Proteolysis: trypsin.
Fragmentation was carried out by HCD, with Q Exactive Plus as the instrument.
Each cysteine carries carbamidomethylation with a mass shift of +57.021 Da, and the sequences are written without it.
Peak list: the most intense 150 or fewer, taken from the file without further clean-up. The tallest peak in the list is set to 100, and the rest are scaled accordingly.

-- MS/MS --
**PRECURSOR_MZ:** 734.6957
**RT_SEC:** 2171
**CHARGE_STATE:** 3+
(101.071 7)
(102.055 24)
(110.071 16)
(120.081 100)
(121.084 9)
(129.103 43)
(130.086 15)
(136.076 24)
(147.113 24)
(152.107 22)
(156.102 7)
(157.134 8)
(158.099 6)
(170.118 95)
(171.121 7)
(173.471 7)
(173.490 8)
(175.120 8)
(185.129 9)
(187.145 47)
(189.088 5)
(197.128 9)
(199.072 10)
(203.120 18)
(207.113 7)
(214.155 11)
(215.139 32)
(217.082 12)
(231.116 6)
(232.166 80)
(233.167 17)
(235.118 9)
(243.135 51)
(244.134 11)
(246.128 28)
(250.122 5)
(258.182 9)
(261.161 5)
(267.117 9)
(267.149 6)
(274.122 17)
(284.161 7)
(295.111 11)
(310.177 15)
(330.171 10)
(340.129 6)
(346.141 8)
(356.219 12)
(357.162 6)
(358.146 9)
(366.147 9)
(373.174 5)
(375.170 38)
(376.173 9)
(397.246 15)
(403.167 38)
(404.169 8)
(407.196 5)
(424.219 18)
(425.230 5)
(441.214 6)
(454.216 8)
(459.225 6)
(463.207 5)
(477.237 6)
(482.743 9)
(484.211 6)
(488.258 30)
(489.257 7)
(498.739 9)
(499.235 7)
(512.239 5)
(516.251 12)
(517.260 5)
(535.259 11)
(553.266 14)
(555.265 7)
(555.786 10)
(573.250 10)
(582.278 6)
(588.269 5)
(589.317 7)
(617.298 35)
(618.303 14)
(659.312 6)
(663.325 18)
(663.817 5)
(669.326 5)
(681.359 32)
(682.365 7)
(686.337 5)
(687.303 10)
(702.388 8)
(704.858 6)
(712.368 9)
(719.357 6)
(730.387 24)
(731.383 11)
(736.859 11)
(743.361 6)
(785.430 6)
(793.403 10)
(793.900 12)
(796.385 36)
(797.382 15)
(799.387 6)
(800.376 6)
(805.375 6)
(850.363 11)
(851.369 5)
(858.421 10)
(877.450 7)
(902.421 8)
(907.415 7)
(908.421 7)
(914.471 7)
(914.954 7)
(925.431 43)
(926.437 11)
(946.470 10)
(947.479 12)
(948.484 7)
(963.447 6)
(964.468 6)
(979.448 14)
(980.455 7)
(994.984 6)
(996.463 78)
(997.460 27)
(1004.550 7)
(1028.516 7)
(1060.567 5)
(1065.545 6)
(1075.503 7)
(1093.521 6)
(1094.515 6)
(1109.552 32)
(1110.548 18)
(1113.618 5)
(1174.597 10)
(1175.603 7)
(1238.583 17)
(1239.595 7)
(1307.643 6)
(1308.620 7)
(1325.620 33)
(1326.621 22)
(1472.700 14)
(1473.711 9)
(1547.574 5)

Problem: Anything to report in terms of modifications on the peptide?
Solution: Yes, it has hydroxyisobutyrylation on K1.

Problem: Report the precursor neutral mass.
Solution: Using (m/z − 1.00728) × 3, the mass is 2201.065 Da.

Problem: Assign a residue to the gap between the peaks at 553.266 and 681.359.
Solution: Here the gap is 128.093, a match for lysine (K) with its residue mass of 128.095.

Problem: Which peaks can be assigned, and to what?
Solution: 147.113 = y(1) +K | 310.177 = y(2) +Y | 424.219 = y(3) +N | 553.266 = y(4) +E | 681.359 = y(5) +K | 796.385 = y(6) +D | 925.431 = y(7) +E | 996.463 = y(8) +A | 498.739 = y(8)^2 | 1109.552 = y(9) +L | 1238.583 = y(10) +E | 1325.620 = y(11) +S | 663.325 = y(11)^2 | 1472.700 = y(12) +F | 736.859 = y(12)^2 | 793.403 = y(13)^2 +L | 914.471 = y(15)^2 +LE | 375.170 = b(2) +K[hydroxyisobutyryl]C | 488.258 = b(3) +L | 617.298 = b(4) +E | 730.387 = b(5) +L | 877.450 = b(6) +F | 964.468 = b(7) +S | 482.743 = b(7)^2 | 1093.521 = b(8) +E | 129.103 = y(1)-H2O | 130.086 = y(1)-NH3 | 407.196 = y(3)-NH3 | 535.259 = y(4)-H2O | 907.415 = y(7)-H2O | 454.216 = y(7)-H2O^2 | 979.448 = y(8)-NH3 | 1308.620 = y(11)-NH3 | 357.162 = b(2)-H2O | 358.146 = b(2)-NH3 | 712.368 = b(5)-H2O | 946.470 = b(7)-H2O | 1075.503 = b(8)-H2O | 187.145 = a(1) | 702.388 = a(5) | 157.134 = internal-LA-CO | 185.129 = internal-LA | 189.088 = internal-SE-CO | 199.072 = internal-SE-H2O | 215.139 = internal-LE-CO | 217.082 = internal-SE | 233.167 = internal-LF-CO | 243.135 = internal-LE | 246.128 = internal-CL-CO | 261.161 = internal-LF | 274.122 = internal-CL | 356.219 = internal-LEL | 373.174 = internal-EDK | 403.167 = internal-CLE | 477.237 = internal-ELFS | 516.251 = internal-CLEL | 102.055 = immonium E | 120.081 = immonium F | 136.076 = immonium Y | 121.084 = immonium F M+1 | 376.173 = b(2) M+1 | 404.169 = internal-CLE M+1 | 489.257 = b(3) M+1 | 517.260 = internal-CLEL M+1 | 618.303 = b(4) M+1 | 682.365 = y(5) M+1 | 793.900 = y(13)^2 M+1 | 797.382 = y(6) M+1 | 908.421 = y(7)-H2O M+1 | 926.437 = y(7) M+1 | 947.479 = b(7)-H2O M+1 | 948.484 = b(7)-H2O M+2 | 980.455 = y(8)-NH3 M+1 | 997.460 = y(8) M+1 | 1094.515 = b(8) M+1 | 1110.548 = y(9) M+1 | 1239.595 = y(10) M+1 | 1326.621 = y(11) M+1 | 1473.711 = y(12) M+1

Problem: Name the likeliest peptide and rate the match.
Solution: K[hydroxyisobutyryl]CLELFSELAEDKENYK
Confidence in the match: 0.90

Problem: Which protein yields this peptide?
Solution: Heat shock protein HSP 90-beta (Hsp90ab1, P11499), residues 411 to 427.

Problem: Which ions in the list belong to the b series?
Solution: b2, b3, b4, b5, b6, b7 and b8.

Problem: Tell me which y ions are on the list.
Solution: y1, y2, y3, y4, y5, y6, y7, y8, y9, y10, y11, y12, y13 and y15.